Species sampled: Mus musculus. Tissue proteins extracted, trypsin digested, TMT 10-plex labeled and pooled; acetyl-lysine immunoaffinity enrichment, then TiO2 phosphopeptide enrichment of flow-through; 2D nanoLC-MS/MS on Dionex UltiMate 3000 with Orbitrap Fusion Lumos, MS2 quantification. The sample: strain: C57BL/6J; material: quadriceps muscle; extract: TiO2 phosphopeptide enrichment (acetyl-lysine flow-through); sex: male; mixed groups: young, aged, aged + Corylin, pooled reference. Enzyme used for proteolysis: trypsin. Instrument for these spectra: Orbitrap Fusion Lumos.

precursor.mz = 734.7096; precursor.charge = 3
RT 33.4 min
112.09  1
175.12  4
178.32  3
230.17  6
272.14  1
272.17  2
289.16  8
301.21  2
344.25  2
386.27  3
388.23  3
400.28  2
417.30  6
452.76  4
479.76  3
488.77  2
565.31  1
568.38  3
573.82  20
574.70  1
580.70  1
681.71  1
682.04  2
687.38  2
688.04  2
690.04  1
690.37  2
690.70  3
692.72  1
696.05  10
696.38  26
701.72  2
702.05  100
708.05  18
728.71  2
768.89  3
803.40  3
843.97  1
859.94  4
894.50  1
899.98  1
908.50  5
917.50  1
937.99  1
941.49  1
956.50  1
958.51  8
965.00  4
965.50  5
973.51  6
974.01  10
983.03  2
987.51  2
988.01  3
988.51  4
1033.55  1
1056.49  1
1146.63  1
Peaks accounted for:
* 175.12 = y1
* 289.16 = y2
* 388.23 = y4^2
* 452.76 = y5^2
* 1033.55 = y6
* 1146.63 = y7
* 573.82 = y7^2
* 768.89 = y11^2
* 386.27 = b1
* 1056.49 = b7
* 272.14 = y2-NH3
* 565.31 = y7-NH3^2
* 803.40 = y12-H3PO4^2
* 859.94 = y13-H3PO4^2
* 568.38 = b3-H3PO4
* 958.51 = b7-H3PO4
* 479.76 = b7-H3PO4^2
* 843.97 = b11-H3PO4^2
* 908.50 = b12-H3PO4^2
* 702.05 = prec-H3PO4^3
* 728.71 = prec-H2O^3
* 112.09 = immonium R-NH3
* 230.17 = intact tag
Suggested sequence: [TMT6plex]-RLS[Phospho]STSDIEEK[TMT6plex]ENR
Estimated confidence: likely, 80%
Also possible: [TMT6plex]-RLSS[Phospho]TSDIEEK[TMT6plex]ENR (long shot, 10%); [TMT6plex]-RLSSTS[Phospho]DIEEK[TMT6plex]ENR (long shot, 5%); [TMT6plex]-RLSST[Phospho]SDIEEK[TMT6plex]ENR (long shot, 5%)
Source protein: Protein phosphatase 1 regulatory subunit 12B (Ppp1r12b, Q8BG95)
Location: 500-513
Organism: Mus musculus
Precursor neutral mass: 2201.107 Da